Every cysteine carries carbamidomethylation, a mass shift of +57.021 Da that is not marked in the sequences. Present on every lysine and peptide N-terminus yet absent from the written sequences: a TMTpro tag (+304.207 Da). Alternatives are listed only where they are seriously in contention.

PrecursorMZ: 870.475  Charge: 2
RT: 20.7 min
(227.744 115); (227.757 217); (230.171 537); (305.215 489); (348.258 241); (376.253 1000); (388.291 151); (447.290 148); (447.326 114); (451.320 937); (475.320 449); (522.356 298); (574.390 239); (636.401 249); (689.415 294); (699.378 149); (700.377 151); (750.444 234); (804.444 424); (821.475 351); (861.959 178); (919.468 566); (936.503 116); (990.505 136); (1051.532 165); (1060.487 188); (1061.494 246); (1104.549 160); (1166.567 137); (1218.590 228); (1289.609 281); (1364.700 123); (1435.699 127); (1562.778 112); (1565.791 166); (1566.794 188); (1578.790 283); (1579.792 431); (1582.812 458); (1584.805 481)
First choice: AVVDDDANNAK - 99%
Molecular formula: C61[13C]14H124N16[15N]4O26 | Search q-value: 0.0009 | From protein: CD81 antigen (CD81, P60033) | Position in protein: 134-144 | Observed mass: 1738.935 Da | Residues whose order the peaks leave open: none
Explained peaks: 451.32 [y1] | 522.36 [y2] | 636.40 [y3] | 750.44 [y4] | 821.48 [y5] | 936.50 [y6] | 1051.53 [y7] | 1166.57 [y8] | 1364.70 [y10] | 376.25 [b1] | 475.32 [b2] | 574.39 [b3] | 689.42 [b4] | 804.44 [b5] | 919.47 [b6] | 990.51 [b7] | 1104.55 [b8] | 1218.59 [b9] | 348.26 [a1] | 447.33 [a2] | 861.96 [precursor-NH3++] | 305.22 [intact tag]

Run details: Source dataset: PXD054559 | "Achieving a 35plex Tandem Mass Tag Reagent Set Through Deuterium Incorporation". The material is from Homo sapiens. Sample conditions: material: cells. Digestion of the proteins employed trypsin. The spectra were recorded with HCD fragmentation.